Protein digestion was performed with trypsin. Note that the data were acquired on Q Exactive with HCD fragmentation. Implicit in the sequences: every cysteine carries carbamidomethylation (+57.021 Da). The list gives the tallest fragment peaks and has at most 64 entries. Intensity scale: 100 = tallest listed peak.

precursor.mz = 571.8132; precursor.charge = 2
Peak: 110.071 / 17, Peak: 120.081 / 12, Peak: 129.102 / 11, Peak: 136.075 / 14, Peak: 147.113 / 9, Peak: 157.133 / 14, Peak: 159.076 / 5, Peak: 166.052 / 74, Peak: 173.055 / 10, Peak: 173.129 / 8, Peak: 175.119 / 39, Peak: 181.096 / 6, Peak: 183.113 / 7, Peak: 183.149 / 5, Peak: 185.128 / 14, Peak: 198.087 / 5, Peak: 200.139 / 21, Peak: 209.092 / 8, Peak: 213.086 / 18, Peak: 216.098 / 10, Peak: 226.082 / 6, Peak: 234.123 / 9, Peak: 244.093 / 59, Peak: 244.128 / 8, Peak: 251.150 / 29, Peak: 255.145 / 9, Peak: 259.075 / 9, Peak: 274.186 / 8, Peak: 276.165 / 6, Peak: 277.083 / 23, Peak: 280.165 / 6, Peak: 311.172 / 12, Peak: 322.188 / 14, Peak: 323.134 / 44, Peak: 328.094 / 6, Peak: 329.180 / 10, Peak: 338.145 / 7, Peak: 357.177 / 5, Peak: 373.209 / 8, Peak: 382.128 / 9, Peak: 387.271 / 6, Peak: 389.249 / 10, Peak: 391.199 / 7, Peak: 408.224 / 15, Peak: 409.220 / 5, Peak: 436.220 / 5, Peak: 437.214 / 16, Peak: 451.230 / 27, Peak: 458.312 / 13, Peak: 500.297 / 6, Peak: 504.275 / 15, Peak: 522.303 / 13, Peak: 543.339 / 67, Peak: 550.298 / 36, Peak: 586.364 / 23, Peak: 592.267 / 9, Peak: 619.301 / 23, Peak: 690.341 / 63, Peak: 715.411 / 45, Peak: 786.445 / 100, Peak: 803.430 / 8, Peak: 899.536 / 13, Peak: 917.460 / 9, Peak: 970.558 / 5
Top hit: GDALAEQAIVR
Estimated confidence: near certain
Also possible: n/a
Modified residues: none | Theoretical neutral mass: 1141.6091 Da | Mass error: +2.4 ppm | Bonds covered: 9 of 10 | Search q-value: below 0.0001
Peak annotations: 173.055: b2, 175.119: y1, 216.098: a3, 226.082: b3-H2O, 244.093: b3, 274.186: y2, 329.180: a4, 357.177: b4, 387.271: y3, 458.312: y4, 586.364: y5, 715.411: y6, 786.445: y7, 899.536: y8, 970.558: y9